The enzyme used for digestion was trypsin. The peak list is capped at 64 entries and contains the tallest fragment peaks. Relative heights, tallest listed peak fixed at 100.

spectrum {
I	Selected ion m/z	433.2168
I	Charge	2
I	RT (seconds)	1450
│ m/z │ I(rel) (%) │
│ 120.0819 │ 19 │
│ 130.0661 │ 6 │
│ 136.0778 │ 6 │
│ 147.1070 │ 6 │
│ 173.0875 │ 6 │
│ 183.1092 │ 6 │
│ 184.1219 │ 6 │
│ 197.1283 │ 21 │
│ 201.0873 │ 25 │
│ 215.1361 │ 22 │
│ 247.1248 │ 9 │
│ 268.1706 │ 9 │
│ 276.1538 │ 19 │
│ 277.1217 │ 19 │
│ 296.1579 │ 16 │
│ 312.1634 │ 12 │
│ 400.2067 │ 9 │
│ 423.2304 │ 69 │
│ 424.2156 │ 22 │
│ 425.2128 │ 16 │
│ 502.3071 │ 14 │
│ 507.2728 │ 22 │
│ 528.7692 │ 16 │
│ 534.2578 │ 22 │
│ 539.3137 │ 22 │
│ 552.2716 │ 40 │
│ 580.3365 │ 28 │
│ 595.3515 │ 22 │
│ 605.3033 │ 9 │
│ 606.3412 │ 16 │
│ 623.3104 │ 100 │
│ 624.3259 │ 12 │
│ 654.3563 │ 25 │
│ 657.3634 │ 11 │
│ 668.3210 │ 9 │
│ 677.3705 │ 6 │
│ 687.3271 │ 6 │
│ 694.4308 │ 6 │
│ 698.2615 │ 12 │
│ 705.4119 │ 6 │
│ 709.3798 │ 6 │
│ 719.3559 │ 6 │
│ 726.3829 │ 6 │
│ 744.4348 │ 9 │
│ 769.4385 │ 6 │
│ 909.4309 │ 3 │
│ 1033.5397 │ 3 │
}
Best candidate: ELAEFEK
Est. probability: 95%
Molecular formula: C39H60N8O14
Calculated mass: 864.4229 Da
Error: -4.4 ppm
Matched intensity: 48%
Cleavages seen: 4 of 6
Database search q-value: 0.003
Observed mass: 864.419 Da
Stretches of unproven order: E1-L2, E6-K7
Peak assignments:
276.1538 → y2
423.2304 → y3
552.2716 → y4
623.3104 → y5
534.2578 → y4-H2O
605.3033 → y5-H2O
719.3559 → y6-NH3
296.1579 → b3-H2O
215.1361 → a2
424.2156 → precursor-H2O²⁺
201.0873 → AE internal
120.0819 → imm F